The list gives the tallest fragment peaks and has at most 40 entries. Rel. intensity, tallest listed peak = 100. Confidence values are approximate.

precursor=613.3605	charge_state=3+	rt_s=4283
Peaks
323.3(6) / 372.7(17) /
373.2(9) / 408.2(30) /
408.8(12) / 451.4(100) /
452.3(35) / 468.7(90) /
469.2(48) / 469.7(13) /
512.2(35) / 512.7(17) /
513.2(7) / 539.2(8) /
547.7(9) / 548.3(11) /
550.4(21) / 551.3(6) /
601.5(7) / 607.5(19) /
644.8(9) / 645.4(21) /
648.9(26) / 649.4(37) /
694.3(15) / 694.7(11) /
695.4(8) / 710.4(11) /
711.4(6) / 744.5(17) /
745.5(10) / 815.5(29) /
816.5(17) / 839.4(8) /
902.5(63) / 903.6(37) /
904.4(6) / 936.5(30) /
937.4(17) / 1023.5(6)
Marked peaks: 451.4 -> y_1 +K[+304.2071] | 550.4 -> y_2 +V | 710.4 -> y_3 +C[+57.0215] | 839.4 -> y_4 +E | 936.5 -> y_5 +P | 468.7 -> y_5^2+ | 1023.5 -> y_6 +S | 512.2 -> y_6^2+ | 547.7 -> y_7^2+ +A | 645.4 -> b_3 +[+304.2071]-NIL | 323.3 -> b_3^2+ | 744.5 -> b_4 +V | 372.7 -> b_4^2+ | 815.5 -> b_5 +A | 408.2 -> b_5^2+ | 902.5 -> b_6 +S | 694.3 -> b_10^2+ | 644.8 -> b_9^2+ or y_9-18^2+ | 607.5 -> precursor-18^3+ | 452.3 -> y_1 isotope | 551.3 -> y_2 isotope | 711.4 -> y_3 isotope | 745.5 -> b_4 isotope | 816.5 -> b_5 isotope | 903.6 -> b_6 isotope | 937.4 -> y_5 isotope
Top candidate: [+304.2071]-NILVASPEC[+57.0215]VK[+304.2071], very strong
Modified residues: a TMTpro tag on the N-terminus, carbamidomethylation on C9 and a TMTpro tag on K11
Monoisotopic mass: 1837.0629 Da
Precursor error: -1.7 ppm
Explained intensity: 75%
Bonds covered: 8 of 10
Measured neutral mass: 1837.060 Da
Order not fixed by the main ion series: N1-L3

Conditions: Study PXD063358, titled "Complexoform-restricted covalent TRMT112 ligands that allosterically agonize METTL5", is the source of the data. Species: Homo sapiens. The sample: strain: Ramos; material: cells; extract: streptavidin enrichment of probe-labelled proteins (protein-directed ABPP); method: TMT multiplex, MS3, Orbitrap; multiplexed conditions: DMSO or competitors FWG-1A, FWG-1B, FWG-2A, FWG-2B (50 µM, 3 h) followed by alkyne probes FWG-3A, FWG-3B, FWG-4A, FWG-4B (10 µM, 1 h); fraction: 08. Proteolysis: trypsin. Dissociation method: CID. Low-resolution MS/MS; allow 0.5 m/z on fragment masses.